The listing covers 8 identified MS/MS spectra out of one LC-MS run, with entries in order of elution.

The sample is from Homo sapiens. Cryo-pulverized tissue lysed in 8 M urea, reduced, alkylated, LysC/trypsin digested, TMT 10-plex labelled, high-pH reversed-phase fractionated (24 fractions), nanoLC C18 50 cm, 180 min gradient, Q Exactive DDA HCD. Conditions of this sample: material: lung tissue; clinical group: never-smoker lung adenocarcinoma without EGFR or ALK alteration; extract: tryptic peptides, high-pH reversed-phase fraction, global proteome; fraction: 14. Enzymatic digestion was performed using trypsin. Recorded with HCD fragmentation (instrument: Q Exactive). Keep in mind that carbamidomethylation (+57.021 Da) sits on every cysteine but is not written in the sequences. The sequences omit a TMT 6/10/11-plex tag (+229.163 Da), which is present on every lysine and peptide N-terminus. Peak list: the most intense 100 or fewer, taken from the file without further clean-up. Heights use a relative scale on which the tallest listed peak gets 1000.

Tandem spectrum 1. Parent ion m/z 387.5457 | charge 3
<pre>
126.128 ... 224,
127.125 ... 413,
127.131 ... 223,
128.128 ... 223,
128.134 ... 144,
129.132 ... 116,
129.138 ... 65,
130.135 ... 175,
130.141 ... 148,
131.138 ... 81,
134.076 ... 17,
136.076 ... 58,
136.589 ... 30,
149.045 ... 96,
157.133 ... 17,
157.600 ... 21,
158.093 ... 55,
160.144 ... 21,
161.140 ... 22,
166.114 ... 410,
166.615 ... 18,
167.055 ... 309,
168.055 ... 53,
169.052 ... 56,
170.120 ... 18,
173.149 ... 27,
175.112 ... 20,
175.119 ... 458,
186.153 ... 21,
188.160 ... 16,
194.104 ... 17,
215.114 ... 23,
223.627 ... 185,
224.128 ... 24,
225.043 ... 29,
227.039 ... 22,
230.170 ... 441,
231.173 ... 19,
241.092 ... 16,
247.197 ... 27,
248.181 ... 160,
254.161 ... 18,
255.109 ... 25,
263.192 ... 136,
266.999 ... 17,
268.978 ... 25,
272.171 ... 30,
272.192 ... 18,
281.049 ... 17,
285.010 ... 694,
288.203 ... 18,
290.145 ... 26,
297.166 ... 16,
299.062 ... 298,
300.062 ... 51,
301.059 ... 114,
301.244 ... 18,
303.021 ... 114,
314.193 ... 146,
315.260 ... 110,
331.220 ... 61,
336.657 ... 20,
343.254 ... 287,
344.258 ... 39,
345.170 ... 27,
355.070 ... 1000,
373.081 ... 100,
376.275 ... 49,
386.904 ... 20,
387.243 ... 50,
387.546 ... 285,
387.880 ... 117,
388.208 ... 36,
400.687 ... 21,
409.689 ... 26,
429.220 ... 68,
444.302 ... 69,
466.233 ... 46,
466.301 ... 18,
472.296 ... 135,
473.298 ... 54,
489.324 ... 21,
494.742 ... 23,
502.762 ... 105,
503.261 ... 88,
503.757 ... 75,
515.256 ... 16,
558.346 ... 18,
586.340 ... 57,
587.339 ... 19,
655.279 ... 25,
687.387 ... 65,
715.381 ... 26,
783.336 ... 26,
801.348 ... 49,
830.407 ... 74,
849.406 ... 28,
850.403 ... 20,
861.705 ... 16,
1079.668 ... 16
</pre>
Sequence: LENEDRR
Reliability: near certain
Mass error: +0.4 ppm; Intensity explained: 54%; Precursor neutral mass: 1159.615 Da
Ion assignments: 175.119 y1, 331.220 y2, 166.114 y2^2, 223.627 y3^2, 345.170 y5^2, 409.689 y6^2, 343.254 b1, 472.296 b2, 586.340 b3, 715.381 b4, 830.407 b5, 158.093 y1-17, 314.193 y2-17, 157.600 y2-17^2, 429.220 y3-17, 215.114 y3-17^2, 336.657 y5-17^2, 801.348 y6-17, 400.687 y6-18^2, 315.260 a1, 444.302 a2, 558.346 a3, 687.387 a4, 387.546 parent^3, 230.170 intact tag, 126.128 tag reporter, 127.125 tag reporter, 127.131 tag reporter, 128.128 tag reporter, 128.134 tag reporter, 129.132 tag reporter, 129.138 tag reporter, 130.135 tag reporter, 130.141 tag reporter, 131.138 tag reporter, 166.615 y2^2 isotope, 224.128 y3^2 isotope, 231.173 intact tag isotope, 344.258 b1 isotope, 387.880 parent^3 isotope, 473.298 b2 isotope, 587.339 b3 isotope

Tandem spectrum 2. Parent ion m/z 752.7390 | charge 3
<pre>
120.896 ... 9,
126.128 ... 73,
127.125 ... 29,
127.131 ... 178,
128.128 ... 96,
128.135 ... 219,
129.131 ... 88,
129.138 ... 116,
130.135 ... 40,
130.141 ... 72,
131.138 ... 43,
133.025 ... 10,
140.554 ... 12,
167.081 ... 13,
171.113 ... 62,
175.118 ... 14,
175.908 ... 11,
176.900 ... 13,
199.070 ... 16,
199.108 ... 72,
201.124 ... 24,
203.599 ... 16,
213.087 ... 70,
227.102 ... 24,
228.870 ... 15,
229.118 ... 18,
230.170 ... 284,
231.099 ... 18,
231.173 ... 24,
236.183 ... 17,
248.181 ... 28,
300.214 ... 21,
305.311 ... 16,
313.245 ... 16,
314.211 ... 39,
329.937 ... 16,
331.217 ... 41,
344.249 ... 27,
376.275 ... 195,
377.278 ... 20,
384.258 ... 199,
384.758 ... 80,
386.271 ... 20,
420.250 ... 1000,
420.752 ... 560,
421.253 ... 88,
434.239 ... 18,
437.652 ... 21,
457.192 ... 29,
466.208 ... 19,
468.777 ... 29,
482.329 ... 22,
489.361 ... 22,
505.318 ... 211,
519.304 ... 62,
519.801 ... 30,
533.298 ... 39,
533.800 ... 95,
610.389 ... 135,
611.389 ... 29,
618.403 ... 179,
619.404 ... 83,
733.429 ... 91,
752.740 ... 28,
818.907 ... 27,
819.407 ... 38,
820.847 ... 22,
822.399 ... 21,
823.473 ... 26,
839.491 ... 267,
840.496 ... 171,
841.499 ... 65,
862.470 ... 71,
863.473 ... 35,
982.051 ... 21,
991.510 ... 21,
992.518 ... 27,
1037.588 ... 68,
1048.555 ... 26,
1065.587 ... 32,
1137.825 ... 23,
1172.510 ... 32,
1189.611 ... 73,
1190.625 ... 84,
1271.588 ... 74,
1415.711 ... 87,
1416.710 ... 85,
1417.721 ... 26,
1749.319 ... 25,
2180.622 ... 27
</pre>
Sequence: RLQPDPEPTEEDIEK selected as M+2
Reliability: near certain
Intensity explained: 84%; Precursor neutral mass: 2255.195 Da (M+2 peak)
Ion assignments: 376.275 y1, 505.318 y2, 618.403 y3, 733.429 y4, 862.470 y5, 991.510 y6, 1189.611 y8, 1415.711 y10, 386.271 b1, 314.211 b3^2, 839.491 b5, 420.250 b5^2, 468.777 b6^2, 1065.587 b7, 533.298 b7^2, 818.907 b12^2, 482.329 b2-17, 610.389 b3-17, 1048.555 b7-17, 1037.588 a7, 171.113 int(PT-28), 199.108 int(PT), 201.124 int(DI-28), 213.087 int(PD), 227.102 int(PE), 229.118 int(DI), 231.099 int(TE), 457.192 int(EPTE), 230.170 intact tag, 126.128 tag reporter, 127.125 tag reporter, 127.131 tag reporter, 128.128 tag reporter, 128.135 tag reporter, 129.131 tag reporter, 129.138 tag reporter, 130.135 tag reporter, 130.141 tag reporter, 131.138 tag reporter, 231.173 intact tag isotope, 377.278 y1 isotope, 420.752 b5^2 isotope, 421.253 b5^2 2nd isotope, 533.800 b7^2 isotope, 611.389 b3-17 isotope, 619.404 y3 isotope, 819.407 b12^2 isotope, 840.496 b5 isotope, 841.499 b5 2nd isotope, 863.473 y5 isotope, 992.518 y6 isotope, 1190.625 y8 isotope, 1416.710 y10 isotope, 1417.721 y10 2nd isotope

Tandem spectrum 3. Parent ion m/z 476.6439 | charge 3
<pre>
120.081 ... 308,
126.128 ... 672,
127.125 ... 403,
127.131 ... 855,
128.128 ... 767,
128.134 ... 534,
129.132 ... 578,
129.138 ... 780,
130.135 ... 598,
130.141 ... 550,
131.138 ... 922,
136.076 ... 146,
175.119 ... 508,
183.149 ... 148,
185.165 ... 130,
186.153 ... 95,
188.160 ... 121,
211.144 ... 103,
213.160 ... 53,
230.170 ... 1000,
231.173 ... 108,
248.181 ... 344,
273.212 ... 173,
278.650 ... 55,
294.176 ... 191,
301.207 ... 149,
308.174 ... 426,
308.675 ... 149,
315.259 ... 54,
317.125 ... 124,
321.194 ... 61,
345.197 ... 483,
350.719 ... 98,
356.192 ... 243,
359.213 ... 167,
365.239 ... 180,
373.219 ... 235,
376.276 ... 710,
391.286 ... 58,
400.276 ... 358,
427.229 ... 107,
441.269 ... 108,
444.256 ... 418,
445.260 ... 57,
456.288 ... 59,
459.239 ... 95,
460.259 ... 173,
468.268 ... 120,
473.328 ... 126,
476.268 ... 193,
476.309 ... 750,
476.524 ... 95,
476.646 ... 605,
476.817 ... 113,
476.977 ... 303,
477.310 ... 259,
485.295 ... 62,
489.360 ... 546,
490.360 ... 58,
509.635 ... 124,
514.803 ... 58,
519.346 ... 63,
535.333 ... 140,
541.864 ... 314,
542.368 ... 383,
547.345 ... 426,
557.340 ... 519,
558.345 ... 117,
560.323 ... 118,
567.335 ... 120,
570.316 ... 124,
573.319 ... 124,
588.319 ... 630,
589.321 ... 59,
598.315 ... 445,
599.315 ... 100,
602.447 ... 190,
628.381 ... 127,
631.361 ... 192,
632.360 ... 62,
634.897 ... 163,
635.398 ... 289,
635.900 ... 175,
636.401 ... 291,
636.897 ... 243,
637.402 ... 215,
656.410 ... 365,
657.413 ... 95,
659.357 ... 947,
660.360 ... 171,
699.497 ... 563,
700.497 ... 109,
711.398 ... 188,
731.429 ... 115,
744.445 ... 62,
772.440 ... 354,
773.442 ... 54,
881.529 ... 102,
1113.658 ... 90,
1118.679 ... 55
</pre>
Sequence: DNRIPLLK selected as M+1
Reliability: near certain
Intensity explained: 54%; Precursor neutral mass: 1426.910 Da (M+1 peak)
Ion assignments: 376.276 y1, 489.360 y2, 602.447 y3, 699.497 y4, 541.864 y7^2, 345.197 b1, 459.239 b2, 308.174 b3^2, 598.315 b3-17, 711.398 b4-17, 476.309 parent^3, 230.170 intact tag, 126.128 tag reporter, 127.125 tag reporter, 127.131 tag reporter, 128.128 tag reporter, 128.134 tag reporter, 129.132 tag reporter, 129.138 tag reporter, 130.135 tag reporter, 130.141 tag reporter, 131.138 tag reporter, 231.173 intact tag isotope, 308.675 b3^2 isotope, 476.646 parent^3 isotope, 476.977 parent^3 2nd isotope, 477.310 parent^3 3rd isotope, 490.360 y2 isotope, 542.368 y7^2 isotope, 599.315 b3-17 isotope, 700.497 y4 isotope

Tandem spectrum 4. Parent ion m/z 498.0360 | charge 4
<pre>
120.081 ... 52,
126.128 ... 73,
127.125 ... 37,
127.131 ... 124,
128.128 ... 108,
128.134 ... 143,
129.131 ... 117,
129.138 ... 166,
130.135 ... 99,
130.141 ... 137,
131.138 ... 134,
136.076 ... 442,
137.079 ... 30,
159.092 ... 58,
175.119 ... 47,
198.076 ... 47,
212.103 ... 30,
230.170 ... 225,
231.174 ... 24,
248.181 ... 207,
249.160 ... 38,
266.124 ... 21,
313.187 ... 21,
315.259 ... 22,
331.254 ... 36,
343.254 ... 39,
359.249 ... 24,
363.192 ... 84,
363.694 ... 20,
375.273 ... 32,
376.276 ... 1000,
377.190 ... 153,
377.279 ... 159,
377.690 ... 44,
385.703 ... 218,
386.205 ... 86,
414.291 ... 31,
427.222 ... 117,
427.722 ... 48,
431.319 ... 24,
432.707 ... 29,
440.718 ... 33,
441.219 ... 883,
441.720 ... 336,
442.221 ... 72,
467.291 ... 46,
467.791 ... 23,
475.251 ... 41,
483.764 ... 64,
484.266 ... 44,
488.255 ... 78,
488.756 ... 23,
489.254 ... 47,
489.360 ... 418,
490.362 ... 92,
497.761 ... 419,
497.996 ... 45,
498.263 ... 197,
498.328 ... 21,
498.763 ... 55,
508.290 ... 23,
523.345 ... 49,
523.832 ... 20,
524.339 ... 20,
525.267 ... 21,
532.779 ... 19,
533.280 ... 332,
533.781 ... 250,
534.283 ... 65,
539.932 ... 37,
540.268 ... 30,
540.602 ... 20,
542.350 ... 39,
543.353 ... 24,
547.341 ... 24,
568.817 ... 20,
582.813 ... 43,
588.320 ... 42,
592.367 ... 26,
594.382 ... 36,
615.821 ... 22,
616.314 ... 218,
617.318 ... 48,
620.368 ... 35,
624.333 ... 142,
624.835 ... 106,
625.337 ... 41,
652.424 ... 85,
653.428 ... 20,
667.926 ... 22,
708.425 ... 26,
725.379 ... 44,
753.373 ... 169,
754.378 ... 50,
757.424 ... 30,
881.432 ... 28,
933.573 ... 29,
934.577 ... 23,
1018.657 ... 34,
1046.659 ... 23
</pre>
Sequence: EEQHQLAVTAYLK selected as M+1
Reliability: near certain
Intensity explained: 70%; Precursor neutral mass: 1988.115 Da (M+1 peak)
Ion assignments: 376.276 y1, 489.360 y2, 652.424 y3, 488.255 b2, 616.314 b3, 753.373 b4, 377.190 b4^2, 881.432 b5, 441.219 b5^2, 533.280 b7^2, 582.813 b8^2, 359.249 y1-17, 432.707 b5-17^2, 624.333 b9-18^2, 588.320 a3, 725.379 a4, 266.124 int(QH), 313.187 int(QLA), 136.076 immonium Y, 230.170 intact tag, 126.128 tag reporter, 127.125 tag reporter, 127.131 tag reporter, 128.128 tag reporter, 128.134 tag reporter, 129.131 tag reporter, 129.138 tag reporter, 130.135 tag reporter, 130.141 tag reporter, 131.138 tag reporter, 137.079 immonium Y isotope, 231.174 intact tag isotope, 377.279 y1 isotope, 377.690 b4^2 isotope, 441.720 b5^2 isotope, 442.221 b5^2 2nd isotope, 489.254 b2 isotope, 490.362 y2 isotope, 533.781 b7^2 isotope, 534.283 b7^2 2nd isotope, 617.318 b3 isotope, 624.835 b9-18^2 isotope, 625.337 b9-18^2 2nd isotope, 653.428 y3 isotope, 754.378 b4 isotope

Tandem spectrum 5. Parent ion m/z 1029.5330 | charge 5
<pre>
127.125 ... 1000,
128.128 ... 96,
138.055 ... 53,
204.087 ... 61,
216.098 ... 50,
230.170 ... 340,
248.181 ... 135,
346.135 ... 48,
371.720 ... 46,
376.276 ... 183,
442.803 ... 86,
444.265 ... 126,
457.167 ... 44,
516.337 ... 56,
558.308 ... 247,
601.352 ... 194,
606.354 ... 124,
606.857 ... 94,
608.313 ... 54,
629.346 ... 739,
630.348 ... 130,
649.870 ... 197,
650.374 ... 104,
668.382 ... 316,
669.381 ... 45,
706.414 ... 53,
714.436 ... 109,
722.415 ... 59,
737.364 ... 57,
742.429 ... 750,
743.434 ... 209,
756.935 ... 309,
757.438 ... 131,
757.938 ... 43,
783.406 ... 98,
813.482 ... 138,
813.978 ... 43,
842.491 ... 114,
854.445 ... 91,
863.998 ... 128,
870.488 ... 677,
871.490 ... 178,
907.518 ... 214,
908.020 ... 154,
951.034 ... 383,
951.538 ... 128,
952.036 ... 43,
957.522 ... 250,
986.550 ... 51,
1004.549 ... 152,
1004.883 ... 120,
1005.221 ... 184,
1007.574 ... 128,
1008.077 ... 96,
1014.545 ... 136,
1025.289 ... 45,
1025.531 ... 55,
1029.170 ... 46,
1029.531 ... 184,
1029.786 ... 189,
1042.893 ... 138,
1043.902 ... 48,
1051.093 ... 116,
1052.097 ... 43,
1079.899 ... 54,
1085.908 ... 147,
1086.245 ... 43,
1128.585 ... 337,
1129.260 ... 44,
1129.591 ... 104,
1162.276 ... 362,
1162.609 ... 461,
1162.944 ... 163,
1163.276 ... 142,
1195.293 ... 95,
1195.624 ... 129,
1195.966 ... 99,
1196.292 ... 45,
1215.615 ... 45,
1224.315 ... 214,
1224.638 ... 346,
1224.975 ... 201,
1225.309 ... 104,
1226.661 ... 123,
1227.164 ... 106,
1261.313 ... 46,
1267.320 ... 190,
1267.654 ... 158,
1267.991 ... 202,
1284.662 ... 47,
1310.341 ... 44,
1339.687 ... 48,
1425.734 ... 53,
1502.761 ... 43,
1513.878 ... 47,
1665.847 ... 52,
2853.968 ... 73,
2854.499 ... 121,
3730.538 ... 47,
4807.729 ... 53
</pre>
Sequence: VDNALQSGNSQESVTEQDSKDSTYSLSSTLTLSKADYEK selected as M+1
Reliability: near certain
Intensity explained: 82%; Precursor neutral mass: 5142.629 Da (M+1 peak)
Ion assignments: 376.276 y1, 668.382 y3, 783.406 y4, 854.445 y5, 606.354 y6^2, 649.870 y7^2, 706.414 y8^2, 756.935 y9^2, 813.482 y10^2, 863.998 y11^2, 907.518 y12^2, 951.034 y13^2, 1007.574 y14^2, 1051.093 y15^2, 1226.661 y18^2, 1004.549 y21^3, 1042.893 y22^3, 1162.276 y25^3, 1195.293 y26^3, 1224.315 y27^3, 1267.320 y28^3, 444.265 b2, 558.308 b3, 629.346 b4, 742.429 b5, 870.488 b6, 957.522 b7, 1014.545 b8, 1128.585 b9, 1215.615 b10, 650.374 y3-18, 601.352 a4, 714.436 a5, 842.491 a6, 986.550 a8, 216.098 int(QS), 346.135 int(SGNS), 516.337 int(SKA), 230.170 intact tag, 127.125 tag reporter, 128.128 tag reporter, 606.857 y6^2 isotope, 630.348 b4 isotope, 669.381 y3 isotope, 743.434 b5 isotope, 757.438 y9^2 isotope, 757.938 y9^2 2nd isotope, 813.978 y10^2 isotope, 871.490 b6 isotope, 908.020 y12^2 isotope, 951.538 y13^2 isotope, 952.036 y13^2 2nd isotope, 1004.883 y21^3 isotope, 1005.221 y21^3 2nd isotope, 1008.077 y14^2 isotope, 1129.591 b9 isotope, 1162.609 y25^3 isotope, 1162.944 y25^3 2nd isotope, 1163.276 y25^3 3rd isotope, 1195.624 y26^3 isotope, 1195.966 y26^3 2nd isotope, 1196.292 y26^3 3rd isotope, 1227.164 y18^2 isotope, 1267.654 y28^3 isotope, 1267.991 y28^3 2nd isotope

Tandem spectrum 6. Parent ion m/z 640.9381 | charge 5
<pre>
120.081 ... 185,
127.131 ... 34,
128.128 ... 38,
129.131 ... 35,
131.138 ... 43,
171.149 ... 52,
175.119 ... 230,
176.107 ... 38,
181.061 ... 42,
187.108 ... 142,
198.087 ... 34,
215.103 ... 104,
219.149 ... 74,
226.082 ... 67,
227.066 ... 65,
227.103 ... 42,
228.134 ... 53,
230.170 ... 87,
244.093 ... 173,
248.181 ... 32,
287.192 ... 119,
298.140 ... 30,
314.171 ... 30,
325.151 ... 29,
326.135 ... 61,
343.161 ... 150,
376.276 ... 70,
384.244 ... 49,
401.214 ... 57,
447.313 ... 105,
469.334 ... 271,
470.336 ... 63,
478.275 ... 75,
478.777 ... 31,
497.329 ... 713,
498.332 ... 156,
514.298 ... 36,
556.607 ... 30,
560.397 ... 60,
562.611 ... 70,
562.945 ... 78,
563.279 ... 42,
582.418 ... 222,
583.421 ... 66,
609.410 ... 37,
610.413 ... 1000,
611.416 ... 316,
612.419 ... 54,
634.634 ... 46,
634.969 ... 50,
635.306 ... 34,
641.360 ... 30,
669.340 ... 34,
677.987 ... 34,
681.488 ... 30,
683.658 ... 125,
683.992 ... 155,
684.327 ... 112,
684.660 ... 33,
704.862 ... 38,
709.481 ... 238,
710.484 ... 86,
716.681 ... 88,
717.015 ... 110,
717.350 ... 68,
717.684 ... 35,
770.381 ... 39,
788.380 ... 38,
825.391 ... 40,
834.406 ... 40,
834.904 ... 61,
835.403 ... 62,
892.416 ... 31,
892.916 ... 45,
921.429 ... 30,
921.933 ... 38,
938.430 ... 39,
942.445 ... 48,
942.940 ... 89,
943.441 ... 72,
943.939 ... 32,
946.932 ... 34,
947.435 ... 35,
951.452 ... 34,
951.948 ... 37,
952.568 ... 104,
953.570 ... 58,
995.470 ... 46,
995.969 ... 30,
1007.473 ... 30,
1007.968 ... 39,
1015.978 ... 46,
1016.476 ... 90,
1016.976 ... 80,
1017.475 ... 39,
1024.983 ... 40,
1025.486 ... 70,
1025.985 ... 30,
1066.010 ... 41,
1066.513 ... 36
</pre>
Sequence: GPLLVQDVVFTDEMAHFDRERIPER selected as M+2
Reliability: near certain
Intensity explained: 85%; Precursor neutral mass: 3199.654 Da (M+2 peak)
Ion assignments: 175.119 y1, 401.214 y3, 514.298 y4, 478.275 y7^2, 562.611 y13^3, 951.452 y15^2, 634.634 y15^3, 1024.983 y16^2, 683.658 y16^3, 716.681 y17^3, 287.192 b1, 384.244 b2, 497.329 b3, 610.413 b4, 709.481 b5, 952.568 b7, 669.340 y10-17^2, 704.862 y11-17^2, 770.381 y12-17^2, 834.406 y13-18^2, 834.904 y13-17^2, 892.416 y14-17^2, 942.445 y15-18^2, 942.940 y15-17^2, 1015.978 y16-18^2, 1016.476 y16-17^2, 1066.010 y17-17^2, 469.334 a3, 582.418 a4, 681.488 a5, 187.108 int(DV-28), 215.103 int(DV), 227.103 int(PE), 228.134 int(VQ), 244.093 int(QD), 314.171 int(DVV), 343.161 int(VQD), 120.081 immonium F, 230.170 intact tag, 127.131 tag reporter, 128.128 tag reporter, 129.131 tag reporter, 131.138 tag reporter, 470.336 a3 isotope, 478.777 y7^2 isotope, 498.332 b3 isotope, 562.945 y13^3 isotope, 563.279 y13^3 2nd isotope, 583.421 a4 isotope, 611.416 b4 isotope, 612.419 b4 2nd isotope, 634.969 y15^3 isotope, 635.306 y15^3 2nd isotope, 683.992 y16^3 isotope, 684.327 y16^3 2nd isotope, 684.660 y16^3 3rd isotope, 710.484 b5 isotope, 717.015 y17^3 isotope, 717.350 y17^3 2nd isotope, 717.684 y17^3 3rd isotope, 835.403 y13-17^2 isotope, 892.916 y14-17^2 isotope, 943.441 y15-17^2 isotope, 943.939 y15-17^2 2nd isotope, 951.948 y15^2 isotope, 953.570 b7 isotope, 1016.976 y16-17^2 isotope, 1017.475 y16-17^2 2nd isotope, 1025.486 y16^2 isotope, 1025.985 y16^2 2nd isotope, 1066.513 y17-17^2 isotope

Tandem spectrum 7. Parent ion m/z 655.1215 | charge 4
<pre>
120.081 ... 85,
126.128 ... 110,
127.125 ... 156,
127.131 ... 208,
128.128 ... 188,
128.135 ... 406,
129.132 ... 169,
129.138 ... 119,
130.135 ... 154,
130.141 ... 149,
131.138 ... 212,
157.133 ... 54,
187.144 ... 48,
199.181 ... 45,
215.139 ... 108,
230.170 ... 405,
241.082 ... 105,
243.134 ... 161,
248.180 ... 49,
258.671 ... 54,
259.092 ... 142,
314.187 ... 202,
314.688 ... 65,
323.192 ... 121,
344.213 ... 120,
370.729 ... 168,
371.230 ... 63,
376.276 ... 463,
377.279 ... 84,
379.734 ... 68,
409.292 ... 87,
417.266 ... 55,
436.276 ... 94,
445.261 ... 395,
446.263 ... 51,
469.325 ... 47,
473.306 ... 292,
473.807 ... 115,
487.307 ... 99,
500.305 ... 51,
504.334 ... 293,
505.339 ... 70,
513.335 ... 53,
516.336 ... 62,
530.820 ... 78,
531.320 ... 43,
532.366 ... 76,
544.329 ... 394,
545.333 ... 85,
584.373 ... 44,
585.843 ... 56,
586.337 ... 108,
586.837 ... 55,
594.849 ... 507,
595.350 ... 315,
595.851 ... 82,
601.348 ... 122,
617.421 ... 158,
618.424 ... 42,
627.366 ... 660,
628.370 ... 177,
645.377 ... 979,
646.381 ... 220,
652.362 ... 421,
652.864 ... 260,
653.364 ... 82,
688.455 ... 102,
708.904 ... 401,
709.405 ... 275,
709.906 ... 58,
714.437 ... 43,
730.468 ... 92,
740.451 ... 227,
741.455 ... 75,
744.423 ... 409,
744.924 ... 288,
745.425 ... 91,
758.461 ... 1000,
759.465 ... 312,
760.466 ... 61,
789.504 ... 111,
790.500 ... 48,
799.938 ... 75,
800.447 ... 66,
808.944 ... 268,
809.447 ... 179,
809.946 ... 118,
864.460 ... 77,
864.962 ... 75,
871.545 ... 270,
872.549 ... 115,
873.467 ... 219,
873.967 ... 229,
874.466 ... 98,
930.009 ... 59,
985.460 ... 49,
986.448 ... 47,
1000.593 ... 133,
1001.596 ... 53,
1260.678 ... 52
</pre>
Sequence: NTVTLLEEALDQDRTALQK selected as M+1
Reliability: near certain
Intensity explained: 89%; Precursor neutral mass: 2616.457 Da (M+1 peak)
Ion assignments: 376.276 y1, 504.334 y2, 617.421 y3, 688.455 y4, 789.504 y5, 473.306 y6^2, 530.820 y7^2, 594.849 y8^2, 652.362 y9^2, 708.904 y10^2, 744.423 y11^2, 808.944 y12^2, 873.467 y13^2, 930.009 y14^2, 344.213 b1, 445.261 b2, 544.329 b3, 645.377 b4, 758.461 b5, 871.545 b6, 1000.593 b7, 487.307 y2-17, 585.843 y8-18^2, 586.337 y8-17^2, 799.938 y12-18^2, 864.460 y13-18^2, 627.366 b4-18, 740.451 b5-18, 417.266 a2, 516.336 a3, 730.468 a5, 187.144 int(TL-28), 215.139 int(TL), 241.082 int(EE-18), 243.134 int(LE), 259.092 int(EE), 230.170 intact tag, 126.128 tag reporter, 127.125 tag reporter, 127.131 tag reporter, 128.128 tag reporter, 128.135 tag reporter, 129.132 tag reporter, 129.138 tag reporter, 130.135 tag reporter, 130.141 tag reporter, 131.138 tag reporter, 377.279 y1 isotope, 446.263 b2 isotope, 473.807 y6^2 isotope, 505.339 y2 isotope, 531.320 y7^2 isotope, 545.333 b3 isotope, 586.837 y8-17^2 isotope, 595.350 y8^2 isotope, 595.851 y8^2 2nd isotope, 618.424 y3 isotope, 628.370 b4-18 isotope, 646.381 b4 isotope, 652.864 y9^2 isotope, 653.364 y9^2 2nd isotope, 709.405 y10^2 isotope, 709.906 y10^2 2nd isotope, 741.455 b5-18 isotope, 744.924 y11^2 isotope, 745.425 y11^2 2nd isotope, 759.465 b5 isotope, 760.466 b5 2nd isotope, 790.500 y5 isotope, 809.447 y12^2 isotope, 809.946 y12^2 2nd isotope, 864.962 y13-18^2 isotope, 872.549 b6 isotope, 873.967 y13^2 isotope, 874.466 y13^2 2nd isotope, 1001.596 b7 isotope

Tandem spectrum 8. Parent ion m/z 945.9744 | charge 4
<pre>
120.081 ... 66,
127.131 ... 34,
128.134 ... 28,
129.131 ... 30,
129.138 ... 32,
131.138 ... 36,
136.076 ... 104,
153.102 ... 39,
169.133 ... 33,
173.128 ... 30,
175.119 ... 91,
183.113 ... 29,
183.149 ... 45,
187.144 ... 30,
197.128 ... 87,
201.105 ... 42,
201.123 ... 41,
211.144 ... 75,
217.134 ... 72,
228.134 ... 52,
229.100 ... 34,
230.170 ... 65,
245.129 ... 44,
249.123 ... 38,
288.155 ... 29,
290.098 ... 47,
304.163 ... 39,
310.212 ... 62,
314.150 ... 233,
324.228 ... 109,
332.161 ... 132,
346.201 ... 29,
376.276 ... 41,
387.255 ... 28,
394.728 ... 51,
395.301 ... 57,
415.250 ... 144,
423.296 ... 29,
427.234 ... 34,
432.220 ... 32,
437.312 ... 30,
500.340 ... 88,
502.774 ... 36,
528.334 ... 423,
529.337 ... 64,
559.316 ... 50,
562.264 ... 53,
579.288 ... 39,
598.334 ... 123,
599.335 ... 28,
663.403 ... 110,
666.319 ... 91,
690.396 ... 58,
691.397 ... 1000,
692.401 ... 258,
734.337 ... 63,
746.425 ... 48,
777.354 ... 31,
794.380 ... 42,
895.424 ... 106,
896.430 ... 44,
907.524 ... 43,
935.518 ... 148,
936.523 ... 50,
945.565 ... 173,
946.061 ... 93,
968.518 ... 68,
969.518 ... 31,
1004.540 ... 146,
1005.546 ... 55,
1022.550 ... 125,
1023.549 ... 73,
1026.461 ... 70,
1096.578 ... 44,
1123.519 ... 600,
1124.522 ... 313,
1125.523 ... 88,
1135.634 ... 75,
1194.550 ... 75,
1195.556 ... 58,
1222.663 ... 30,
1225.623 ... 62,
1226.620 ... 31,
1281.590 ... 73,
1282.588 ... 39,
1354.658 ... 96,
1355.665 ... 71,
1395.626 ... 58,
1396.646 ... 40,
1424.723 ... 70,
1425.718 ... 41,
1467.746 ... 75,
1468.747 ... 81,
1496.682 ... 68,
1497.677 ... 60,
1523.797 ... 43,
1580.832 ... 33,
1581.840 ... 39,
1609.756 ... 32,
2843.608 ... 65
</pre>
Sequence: GQLYPFSLSSDVQVATFTLTNSAPMTQSFQER selected as M+1
Reliability: near certain
Intensity explained: 75%; Precursor neutral mass: 3779.868 Da (M+1 peak)
Ion assignments: 175.119 y1, 304.163 y2, 432.220 y3, 579.288 y4, 666.319 y5, 794.380 y6, 895.424 y7, 1026.461 y8, 1123.519 y9, 562.264 y9^2, 1194.550 y10, 1281.590 y11, 1395.626 y12, 1496.682 y13, 1609.756 y14, 415.250 b2, 528.334 b3, 691.397 b4, 935.518 b6, 1022.550 b7, 1135.634 b8, 1222.663 b9, 1424.723 b11, 1523.797 b12, 777.354 y6-17, 1004.540 b7-18, 387.255 a2, 500.340 a3, 663.403 a4, 907.524 a6, 173.128 int(SL-28), 183.113 int(SL-18), 201.105 int(PM-28), 201.123 int(SL), 217.134 int(PF-28), 228.134 int(VQ), 229.100 int(PM), 245.129 int(PF), 249.123 int(TF), 288.155 int(SLS), 290.098 int(SSD), 314.150 int(PFS-18), 332.161 int(PFS), 120.081 immonium F, 136.076 immonium Y, 230.170 intact tag, 127.131 tag reporter, 128.134 tag reporter, 129.131 tag reporter, 129.138 tag reporter, 131.138 tag reporter, 529.337 b3 isotope, 692.401 b4 isotope, 896.430 y7 isotope, 936.523 b6 isotope, 1005.546 b7-18 isotope, 1023.549 b7 isotope, 1124.522 y9 isotope, 1125.523 y9 2nd isotope, 1195.556 y10 isotope, 1282.588 y11 isotope, 1425.718 b11 isotope, 1497.677 y13 isotope